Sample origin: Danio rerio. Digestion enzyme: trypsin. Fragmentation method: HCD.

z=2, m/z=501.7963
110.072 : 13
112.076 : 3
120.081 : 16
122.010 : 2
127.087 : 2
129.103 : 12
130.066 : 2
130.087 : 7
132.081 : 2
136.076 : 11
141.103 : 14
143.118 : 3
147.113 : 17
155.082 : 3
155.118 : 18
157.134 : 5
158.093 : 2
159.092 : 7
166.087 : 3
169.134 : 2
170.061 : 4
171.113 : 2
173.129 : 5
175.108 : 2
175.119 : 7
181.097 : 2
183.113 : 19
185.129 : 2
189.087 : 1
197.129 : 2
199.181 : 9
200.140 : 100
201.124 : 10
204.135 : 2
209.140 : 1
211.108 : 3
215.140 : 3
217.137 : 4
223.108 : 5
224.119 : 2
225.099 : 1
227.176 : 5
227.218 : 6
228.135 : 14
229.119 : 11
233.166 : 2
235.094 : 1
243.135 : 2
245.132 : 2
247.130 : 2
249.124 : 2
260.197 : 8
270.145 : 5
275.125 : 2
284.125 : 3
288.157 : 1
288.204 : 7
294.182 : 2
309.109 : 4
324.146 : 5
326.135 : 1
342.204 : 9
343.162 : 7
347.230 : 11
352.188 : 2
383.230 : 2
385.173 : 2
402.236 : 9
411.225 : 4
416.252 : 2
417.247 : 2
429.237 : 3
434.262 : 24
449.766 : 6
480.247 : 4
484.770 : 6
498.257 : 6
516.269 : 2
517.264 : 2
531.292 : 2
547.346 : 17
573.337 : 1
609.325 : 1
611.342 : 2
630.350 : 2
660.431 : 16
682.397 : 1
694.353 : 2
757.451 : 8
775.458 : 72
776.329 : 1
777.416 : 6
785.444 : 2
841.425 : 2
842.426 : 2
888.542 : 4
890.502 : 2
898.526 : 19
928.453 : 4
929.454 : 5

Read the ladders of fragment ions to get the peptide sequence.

At charge 2+, a precursor m/z of 501.7963 gives a neutral mass of 1001.578 Da.

y series, C-terminal residue first, counted from water plus a proton (19.018):
y1 147.113: +128.095 = K
y2 260.197: +113.084 = L/I
y3 347.230: +87.033 = S
y4 434.262: +87.032 = S
y5 547.346: +113.084 = L/I
y6 660.431: +113.085 = L/I
y7 775.458: +115.027 = D
y8 888.542: +113.084 = L/I
Gap between the last y ion and the whole peptide (MH+): 114.04 = N

In the b series, reading runs from the N-terminus and begins at a proton (1.007):
b2 228.135: +227.128 = a gap, perhaps A + R, or L/I + N, or Q + V
b3 343.162: +115.027 = D

Peptide match NIDLLSSLK; calc. mass 1001.576 Da. Caveat: nothing in these steps tells L from I.

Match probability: 99%
Identified fragments:
147.11	y1 +K
260.20	y2 +L
347.23	y3 +S
434.26	y4 +S
547.35	y5 +L
660.43	y6 +L
775.46	y7 +D
888.54	y8 +I
228.14	b2 +NI
343.16	b3 +D
129.10	y1-18
130.09	y1-17
416.25	y4-18
757.45	y7-18
211.11	b2-17
326.14	b3-17
200.14	a2
173.13	int LS-28
183.11	int LS-18
199.18	int LL-28
201.12	int LS
227.18	int LL
229.12	int ID
270.15	int LSS-18
288.16	int LSS
342.20	int IDL
429.24	int DLLS